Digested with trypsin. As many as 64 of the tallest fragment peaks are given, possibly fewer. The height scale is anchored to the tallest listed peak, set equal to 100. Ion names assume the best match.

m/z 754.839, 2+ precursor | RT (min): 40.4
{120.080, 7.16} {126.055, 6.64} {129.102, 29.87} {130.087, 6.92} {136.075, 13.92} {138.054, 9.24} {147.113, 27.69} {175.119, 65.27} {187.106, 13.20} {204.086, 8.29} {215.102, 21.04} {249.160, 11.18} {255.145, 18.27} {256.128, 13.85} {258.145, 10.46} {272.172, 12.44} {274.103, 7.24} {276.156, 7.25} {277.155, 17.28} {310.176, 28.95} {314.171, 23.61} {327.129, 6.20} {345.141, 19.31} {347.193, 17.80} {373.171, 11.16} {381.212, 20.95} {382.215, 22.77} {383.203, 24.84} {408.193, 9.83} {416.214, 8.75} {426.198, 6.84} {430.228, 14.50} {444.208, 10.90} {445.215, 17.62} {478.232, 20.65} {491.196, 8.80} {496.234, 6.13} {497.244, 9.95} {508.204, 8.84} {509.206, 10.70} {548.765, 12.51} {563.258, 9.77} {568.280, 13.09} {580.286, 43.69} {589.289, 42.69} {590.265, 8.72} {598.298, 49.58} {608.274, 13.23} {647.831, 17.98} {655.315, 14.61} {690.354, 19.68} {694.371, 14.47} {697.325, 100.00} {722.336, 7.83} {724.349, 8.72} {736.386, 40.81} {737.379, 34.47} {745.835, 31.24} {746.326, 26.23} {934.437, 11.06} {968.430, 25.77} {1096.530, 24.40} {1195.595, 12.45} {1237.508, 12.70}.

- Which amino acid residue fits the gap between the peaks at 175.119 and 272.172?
  Peak-to-peak difference 97.053; matches proline (P), residue mass 97.053.

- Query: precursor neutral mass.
  The expression (m/z − 1.00728) × 2 evaluates to 1507.663 Da.

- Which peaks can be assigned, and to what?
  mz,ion
175.119,y1
272.172,y2
934.437,y8
589.289,y10(2+)
697.325,y12(2+)
1237.508,b11
255.145,y2-NH3
580.286,y10-H2O(2+)
745.835,prec-H2O(2+)
746.326,prec-NH3(2+)
120.080,F immonium

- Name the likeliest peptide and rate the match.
  DSESRNENASFPR
Conf.: 0.99

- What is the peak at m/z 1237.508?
  The ion observed at m/z 1237.508 is b11. It represents the first 11 residues (DSESRNENASF), charge 1+.